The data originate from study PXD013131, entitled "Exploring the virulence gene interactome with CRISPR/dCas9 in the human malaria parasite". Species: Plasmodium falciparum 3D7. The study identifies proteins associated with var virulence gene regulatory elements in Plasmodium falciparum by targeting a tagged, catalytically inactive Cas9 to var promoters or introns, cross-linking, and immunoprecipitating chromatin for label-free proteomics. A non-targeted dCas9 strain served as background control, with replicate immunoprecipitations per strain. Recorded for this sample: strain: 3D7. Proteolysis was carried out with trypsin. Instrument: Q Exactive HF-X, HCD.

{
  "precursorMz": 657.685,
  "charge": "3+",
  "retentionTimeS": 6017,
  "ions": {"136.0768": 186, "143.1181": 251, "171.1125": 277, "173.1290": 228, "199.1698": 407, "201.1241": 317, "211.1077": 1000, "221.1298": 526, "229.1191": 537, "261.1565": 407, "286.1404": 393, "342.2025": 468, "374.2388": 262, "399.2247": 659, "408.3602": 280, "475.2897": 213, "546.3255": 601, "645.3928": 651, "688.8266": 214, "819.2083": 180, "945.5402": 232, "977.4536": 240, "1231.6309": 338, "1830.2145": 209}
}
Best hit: [+42.0106]-SVLGIDIGNDNSVVATINK (99%)
PTMs: acetylation on the N-terminus | Elemental formula: C84H143N23O31 | Matched intensity: 73% | Backbone bonds with an ion: 10 of 18 | Source protein: Heat shock protein 110 (PF3D7_0708800, Q8IC01) | Location: 2-20 | Species: Plasmodium falciparum | Residues the ladder does not order: S1-V2, I5-I7, G8-D10, N11-V13, N18-K19
Identified fragments:
y2: 261.16
y3: 374.24
y4: 475.29
y5: 546.33
y6: 645.39
y9: 945.54
y12: 1231.63
b2: 229.12
b3: 342.20
b4: 399.22
b2-H2O: 211.11
a2: 201.12
internal-LG-CO: 143.12
internal-LG: 171.11
internal-GID: 286.14